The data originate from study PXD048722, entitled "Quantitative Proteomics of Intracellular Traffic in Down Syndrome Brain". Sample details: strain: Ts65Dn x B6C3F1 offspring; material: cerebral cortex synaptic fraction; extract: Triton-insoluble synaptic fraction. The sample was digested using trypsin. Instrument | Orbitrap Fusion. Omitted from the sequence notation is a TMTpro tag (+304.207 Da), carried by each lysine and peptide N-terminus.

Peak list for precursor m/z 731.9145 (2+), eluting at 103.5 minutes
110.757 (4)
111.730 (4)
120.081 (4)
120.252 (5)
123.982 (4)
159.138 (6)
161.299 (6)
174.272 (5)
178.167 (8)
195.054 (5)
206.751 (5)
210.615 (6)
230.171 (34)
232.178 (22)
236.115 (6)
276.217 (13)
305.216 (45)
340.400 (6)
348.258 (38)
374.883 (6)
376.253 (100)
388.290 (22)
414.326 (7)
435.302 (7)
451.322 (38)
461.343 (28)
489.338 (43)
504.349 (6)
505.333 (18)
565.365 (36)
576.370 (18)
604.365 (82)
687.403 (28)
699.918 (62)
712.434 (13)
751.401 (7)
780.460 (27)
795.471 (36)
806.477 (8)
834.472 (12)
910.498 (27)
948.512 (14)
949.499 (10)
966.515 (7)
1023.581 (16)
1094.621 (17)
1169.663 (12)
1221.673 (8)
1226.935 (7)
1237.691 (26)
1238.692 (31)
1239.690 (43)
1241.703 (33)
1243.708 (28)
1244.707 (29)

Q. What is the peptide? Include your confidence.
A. AIDM[Oxidation]FNK - 99%

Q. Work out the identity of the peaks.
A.
451.322,y1+
565.365,y2+
712.434,y3+
376.253,b1+
489.338,b2+
604.365,b3+
751.401,b4+
795.471,y4-CH4SO+
910.498,y5-CH4SO+
1023.581,y6-CH4SO+
687.403,b4-CH4SO+
834.472,b5-CH4SO+
948.512,b6-CH4SO+
348.258,a1+
461.343,a2+
576.370,a3+
699.918,prec-CH4SO++
120.081,imm F
305.216,whole tag